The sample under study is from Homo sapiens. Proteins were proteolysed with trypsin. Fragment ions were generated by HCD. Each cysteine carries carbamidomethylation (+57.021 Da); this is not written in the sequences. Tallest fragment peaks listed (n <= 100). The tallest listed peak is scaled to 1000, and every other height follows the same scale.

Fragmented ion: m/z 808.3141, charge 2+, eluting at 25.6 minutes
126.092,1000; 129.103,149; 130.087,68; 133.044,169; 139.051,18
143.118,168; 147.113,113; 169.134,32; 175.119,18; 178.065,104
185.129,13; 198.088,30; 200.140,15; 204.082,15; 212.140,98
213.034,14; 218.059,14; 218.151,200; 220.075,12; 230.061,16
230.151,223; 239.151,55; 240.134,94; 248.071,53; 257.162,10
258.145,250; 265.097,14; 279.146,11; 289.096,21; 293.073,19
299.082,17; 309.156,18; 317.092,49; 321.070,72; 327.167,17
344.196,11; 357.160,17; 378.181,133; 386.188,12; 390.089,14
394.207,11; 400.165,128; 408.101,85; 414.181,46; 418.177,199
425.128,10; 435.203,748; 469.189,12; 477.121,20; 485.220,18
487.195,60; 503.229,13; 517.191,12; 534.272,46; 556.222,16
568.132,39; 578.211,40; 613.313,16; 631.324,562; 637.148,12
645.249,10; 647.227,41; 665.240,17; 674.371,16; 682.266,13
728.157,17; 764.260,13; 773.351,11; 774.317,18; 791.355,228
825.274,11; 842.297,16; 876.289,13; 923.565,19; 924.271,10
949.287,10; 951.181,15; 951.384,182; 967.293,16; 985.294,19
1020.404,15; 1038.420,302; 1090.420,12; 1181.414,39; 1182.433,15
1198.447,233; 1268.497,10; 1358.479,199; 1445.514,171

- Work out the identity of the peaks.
    147.113 y1
  218.151 y2
  378.181 y3
  435.203 y4
  534.272 y5
  631.324 y6
  791.355 y7
  951.384 y8
  1038.420 y9
  1198.447 y10
  1358.479 y11
  1445.514 y12
  258.145 b2
  418.177 b3
  578.211 b4
  665.240 b5
  825.274 b6
  985.294 b7
  1181.414 b9
  129.103 y1-H2O
  130.087 y1-NH3
  200.140 y2-H2O
  1020.404 y9-H2O
  240.134 b2-H2O
  400.165 b3-H2O
  647.227 b5-H2O
  967.293 b7-H2O
  143.118 a1
  230.151 a2
  218.059 GC internal
  220.075 SC-CO internal
  230.061 SC-H2O internal
  248.071 SC internal
  289.096 GCA internal
  293.073 CC-CO internal
  321.070 CC internal
  357.160 CPV internal
  390.089 SCC-H2O internal
  408.101 SCC internal
  414.181 CPVG internal
  485.220 PVGCA internal
  517.191 CCPV internal
  568.132 CCSC internal
  133.044 immonium C(cam)

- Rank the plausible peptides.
  * (+42.01)-KSCCSCCPVGCAK, probability 0.99